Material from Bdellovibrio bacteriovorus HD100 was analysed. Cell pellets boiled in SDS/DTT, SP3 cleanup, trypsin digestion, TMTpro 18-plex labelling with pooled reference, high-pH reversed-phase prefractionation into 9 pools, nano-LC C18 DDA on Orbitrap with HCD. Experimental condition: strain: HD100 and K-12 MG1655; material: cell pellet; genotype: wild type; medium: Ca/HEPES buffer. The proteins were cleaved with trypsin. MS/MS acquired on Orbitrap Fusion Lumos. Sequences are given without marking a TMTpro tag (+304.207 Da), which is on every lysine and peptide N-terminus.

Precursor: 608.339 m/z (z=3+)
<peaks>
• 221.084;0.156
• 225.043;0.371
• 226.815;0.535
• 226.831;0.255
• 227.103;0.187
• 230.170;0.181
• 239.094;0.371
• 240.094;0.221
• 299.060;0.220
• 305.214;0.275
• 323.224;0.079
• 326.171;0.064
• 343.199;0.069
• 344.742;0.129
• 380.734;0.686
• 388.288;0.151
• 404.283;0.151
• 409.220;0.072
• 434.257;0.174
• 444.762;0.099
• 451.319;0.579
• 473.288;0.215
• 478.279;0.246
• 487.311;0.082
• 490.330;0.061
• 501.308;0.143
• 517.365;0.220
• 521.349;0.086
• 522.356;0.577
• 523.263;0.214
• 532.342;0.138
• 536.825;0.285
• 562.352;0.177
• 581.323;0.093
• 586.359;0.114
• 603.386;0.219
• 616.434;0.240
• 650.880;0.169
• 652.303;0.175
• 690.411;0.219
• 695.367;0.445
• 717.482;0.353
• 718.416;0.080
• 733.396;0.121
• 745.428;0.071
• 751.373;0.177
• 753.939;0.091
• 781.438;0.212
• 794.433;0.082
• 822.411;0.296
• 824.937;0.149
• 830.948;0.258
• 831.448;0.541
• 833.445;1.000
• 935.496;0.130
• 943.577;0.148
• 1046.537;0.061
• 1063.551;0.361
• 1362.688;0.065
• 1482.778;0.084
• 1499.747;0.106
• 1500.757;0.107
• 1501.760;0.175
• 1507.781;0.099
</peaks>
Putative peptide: RALDQLAVEYAGGR
Match confidence: 99%
Modified residues: only the fixed ones | Elemental formula: C73[13C]7H132N22[15N]2O24 | Share of listed intensity explained: 24% | Cleavages seen: 8 of 13 | Precursor neutral mass: 1821.995 Da | Residues the ladder does not order: A2-L3, Y10-R14
Interpreted peaks:
<peaks>
• 221.084;0.156 [?]
• 225.043;0.371 [?]
• 226.815;0.535 [?]
• 226.831;0.255 [?]
• 227.103;0.187 [?]
• 230.170;0.181 [?]
• 239.094;0.371 [?]
• 240.094;0.221 [?]
• 299.060;0.220 [?]
• 305.214;0.275 [intact tag]
• 323.224;0.079 [b3++]
• 326.171;0.064 [?]
• 343.199;0.069 [?]
• 344.742;0.129 [?]
• 380.734;0.686 [b4++]
• 388.288;0.151 [?]
• 404.283;0.151 [?]
• 409.220;0.072 [?]
• 434.257;0.174 [?]
• 444.762;0.099 [b5++]
• 451.319;0.579 [?]
• 473.288;0.215 [?]
• 478.279;0.246 [?]
• 487.311;0.082 [?]
• 490.330;0.061 [?]
• 501.308;0.143 [b6++]
• 517.365;0.220 [?]
• 521.349;0.086 [?]
• 522.356;0.577 [?]
• 523.263;0.214 [y5+]
• 532.342;0.138 [?]
• 536.825;0.285 [b7++]
• 562.352;0.177 [?]
• 581.323;0.093 [?]
• 586.359;0.114 [b8++]
• 603.386;0.219 [?]
• 616.434;0.240 [?]
• 650.880;0.169 [b9++]
• 652.303;0.175 [y6+]
• 690.411;0.219 [?]
• 695.367;0.445 [?]
• 717.482;0.353 [?]
• 718.416;0.080 [?]
• 733.396;0.121 [?]
• 745.428;0.071 [?]
• 751.373;0.177 [y7+]
• 753.939;0.091 [?]
• 781.438;0.212 [?]
• 794.433;0.082 [?]
• 822.411;0.296 [y8+]
• 824.937;0.149 [?]
• 830.948;0.258 [?]
• 831.448;0.541 [?]
• 833.445;1.000 [?]
• 935.496;0.130 [y9+]
• 943.577;0.148 [?]
• 1046.537;0.061 [y10-NH3+]
• 1063.551;0.361 [y10+]
• 1362.688;0.065 [y13+]
• 1482.778;0.084 [?]
• 1499.747;0.106 [?]
• 1500.757;0.107 [?]
• 1501.760;0.175 [?]
• 1507.781;0.099 [?]
</peaks>